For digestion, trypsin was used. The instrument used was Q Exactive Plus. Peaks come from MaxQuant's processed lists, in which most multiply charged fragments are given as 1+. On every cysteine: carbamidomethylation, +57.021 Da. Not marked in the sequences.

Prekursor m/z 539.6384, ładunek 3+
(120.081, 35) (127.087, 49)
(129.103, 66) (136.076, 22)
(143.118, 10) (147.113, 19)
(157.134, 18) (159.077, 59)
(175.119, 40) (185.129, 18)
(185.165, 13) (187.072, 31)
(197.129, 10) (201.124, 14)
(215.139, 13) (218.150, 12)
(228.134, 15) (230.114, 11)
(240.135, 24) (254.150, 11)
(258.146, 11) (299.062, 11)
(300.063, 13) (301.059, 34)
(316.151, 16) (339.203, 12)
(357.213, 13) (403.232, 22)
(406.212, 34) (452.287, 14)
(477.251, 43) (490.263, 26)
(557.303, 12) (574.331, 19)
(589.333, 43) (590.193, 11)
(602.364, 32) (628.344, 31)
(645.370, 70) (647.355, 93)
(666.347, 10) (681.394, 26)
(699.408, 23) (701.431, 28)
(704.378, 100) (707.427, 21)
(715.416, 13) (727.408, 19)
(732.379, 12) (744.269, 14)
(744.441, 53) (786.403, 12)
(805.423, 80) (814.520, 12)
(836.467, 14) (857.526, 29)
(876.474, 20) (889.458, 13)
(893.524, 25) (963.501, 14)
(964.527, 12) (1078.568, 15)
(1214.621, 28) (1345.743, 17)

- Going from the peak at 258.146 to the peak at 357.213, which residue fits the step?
  Peak-to-peak difference 99.067; matches valine (V), residue mass 99.068.

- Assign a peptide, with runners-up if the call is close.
  EKVITQLTGGLAGMAK
Conf.: confident, 99%
Next best: none found

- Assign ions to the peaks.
  m/z 147.113: y1
m/z 218.150: y2
m/z 406.212: y4
m/z 477.251: y5
m/z 647.355: y7
m/z 704.378: y8
m/z 805.423: y9
m/z 744.441: y15++
m/z 258.146: b2
m/z 357.213: b3
m/z 699.408: b6
m/z 129.103: y1-H2O
m/z 201.124: y2-NH3
m/z 240.135: b2-H2O
m/z 339.203: b3-H2O
m/z 452.287: b4-H2O
m/z 681.394: b6-H2O
m/z 228.134: internal-GGL

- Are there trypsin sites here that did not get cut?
  1 (after K2).

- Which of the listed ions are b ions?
  b2, b3 and b6.

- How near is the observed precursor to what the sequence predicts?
  Error -2.1 ppm vs. calculated m/z 539.6395.